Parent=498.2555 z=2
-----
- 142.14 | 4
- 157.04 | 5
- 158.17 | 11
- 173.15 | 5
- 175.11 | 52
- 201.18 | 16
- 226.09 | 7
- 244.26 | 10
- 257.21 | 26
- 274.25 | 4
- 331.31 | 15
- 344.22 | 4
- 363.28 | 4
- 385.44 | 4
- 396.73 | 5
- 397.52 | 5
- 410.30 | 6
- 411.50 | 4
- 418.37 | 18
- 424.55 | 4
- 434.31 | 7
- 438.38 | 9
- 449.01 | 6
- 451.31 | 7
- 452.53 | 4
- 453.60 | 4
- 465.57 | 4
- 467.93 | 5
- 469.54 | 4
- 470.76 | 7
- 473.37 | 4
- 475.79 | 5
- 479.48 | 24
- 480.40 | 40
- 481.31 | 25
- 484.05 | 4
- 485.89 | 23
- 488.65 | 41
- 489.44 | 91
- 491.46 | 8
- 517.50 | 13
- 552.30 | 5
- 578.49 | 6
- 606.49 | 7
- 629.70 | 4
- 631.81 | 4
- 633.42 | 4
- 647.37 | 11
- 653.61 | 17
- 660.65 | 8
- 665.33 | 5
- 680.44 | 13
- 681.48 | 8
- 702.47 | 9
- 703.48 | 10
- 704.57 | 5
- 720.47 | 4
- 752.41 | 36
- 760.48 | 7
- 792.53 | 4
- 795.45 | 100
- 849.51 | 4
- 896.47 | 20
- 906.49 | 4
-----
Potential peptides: {"VTDYVSSPK": "99%"}
Formula: C44H70N10O16; Mass error: -0.7 ppm; Bonds covered: 8 of 8; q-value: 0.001; Residues the ladder does not order: none
Fragment ions: 173.15 a2; 201.18 b2; 244.26 y2; 331.31 y3; 418.37 y4; 451.31 a4; 489.44 precursor-H2O(2+); 517.50 y5; 578.49 b5; 647.37 b6-H2O; 665.33 b6; 680.44 y6; 752.41 b7; 795.45 y7; 849.51 b8; 896.47 y8

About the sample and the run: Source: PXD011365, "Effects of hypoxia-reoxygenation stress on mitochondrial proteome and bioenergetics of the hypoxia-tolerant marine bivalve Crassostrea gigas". In terms of species, the sample is from Magallana gigas. Recorded for this sample: material: gill mitochondria. Digestion: trypsin. Dissociation method: CID. Fragment masses are of low resolution, good to about 0.5 m/z.